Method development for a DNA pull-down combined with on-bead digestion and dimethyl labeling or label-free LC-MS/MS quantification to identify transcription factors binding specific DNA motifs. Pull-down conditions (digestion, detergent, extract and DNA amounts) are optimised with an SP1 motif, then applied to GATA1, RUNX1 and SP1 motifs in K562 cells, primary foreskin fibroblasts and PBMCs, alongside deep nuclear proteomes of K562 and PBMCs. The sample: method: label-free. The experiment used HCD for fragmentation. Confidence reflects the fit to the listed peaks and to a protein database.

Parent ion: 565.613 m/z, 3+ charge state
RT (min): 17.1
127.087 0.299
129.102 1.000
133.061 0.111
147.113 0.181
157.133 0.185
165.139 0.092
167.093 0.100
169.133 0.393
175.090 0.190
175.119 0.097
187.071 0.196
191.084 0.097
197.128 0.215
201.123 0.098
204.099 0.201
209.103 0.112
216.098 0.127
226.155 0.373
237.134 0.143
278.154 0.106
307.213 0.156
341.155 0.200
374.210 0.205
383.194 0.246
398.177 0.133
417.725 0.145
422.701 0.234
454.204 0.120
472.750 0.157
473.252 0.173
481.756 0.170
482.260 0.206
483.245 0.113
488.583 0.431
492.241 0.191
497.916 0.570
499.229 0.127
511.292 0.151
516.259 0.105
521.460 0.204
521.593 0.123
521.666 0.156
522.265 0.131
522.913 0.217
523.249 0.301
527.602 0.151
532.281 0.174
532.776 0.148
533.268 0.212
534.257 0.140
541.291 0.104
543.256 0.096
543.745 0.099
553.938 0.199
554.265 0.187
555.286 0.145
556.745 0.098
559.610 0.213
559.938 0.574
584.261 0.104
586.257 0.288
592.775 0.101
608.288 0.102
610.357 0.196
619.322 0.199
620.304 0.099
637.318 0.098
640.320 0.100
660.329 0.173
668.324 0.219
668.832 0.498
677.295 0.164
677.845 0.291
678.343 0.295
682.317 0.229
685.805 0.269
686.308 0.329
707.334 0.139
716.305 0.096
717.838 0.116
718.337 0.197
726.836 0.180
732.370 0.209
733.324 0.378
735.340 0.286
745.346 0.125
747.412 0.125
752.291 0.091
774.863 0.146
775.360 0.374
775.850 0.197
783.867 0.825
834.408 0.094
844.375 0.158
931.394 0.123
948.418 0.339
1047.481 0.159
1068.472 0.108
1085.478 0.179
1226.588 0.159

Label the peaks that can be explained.
y1 at 133.061; int(PV-CO) at 169.133; y2-NH3 at 187.071; int(PV) at 197.128; y2 at 204.099; int(HA) at 209.103; int(SQ) at 216.098; b2 at 226.155; int(VH) at 237.134; b3-H2O at 307.213; y3 at 341.155; b7^2 at 374.210; int(PVGE) at 383.194; y4 at 398.177; b8^2 at 417.725; b9-H2O^2 at 472.750; b9-H2O^2+i at 473.252; b9^2 at 481.756; int(PVGEV) at 482.260; y5 at 499.229; b5 at 511.292; y15^3 at 522.913; y15^3+i at 523.249; b10^2 at 555.286; prec-H2O^3 at 559.610; prec-NH3^3 at 559.938; y11-NH3^2 at 584.261; y6 at 586.257; y11^2 at 592.775; b6 at 610.357; int(PVGEVH) at 619.322; b12-H2O^2 at 640.320; b13-H2O^2 at 668.832; y13-NH3^2 at 677.295; b13^2 at 677.845; b13^2+i at 678.343; y13^2 at 685.805; y13^2+i at 686.308; y7-NH3 at 716.305; y14-NH3^2 at 726.836; y7 at 733.324; y14^2 at 735.340; b7 at 747.412; y15-H2O^2 at 774.863; y15-NH3^2 at 775.360; y15^2 at 783.867; y9-NH3 at 931.394; y9 at 948.418; y10 at 1085.478

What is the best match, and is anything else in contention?
KPVGEVHSQFSTGHAN - very strong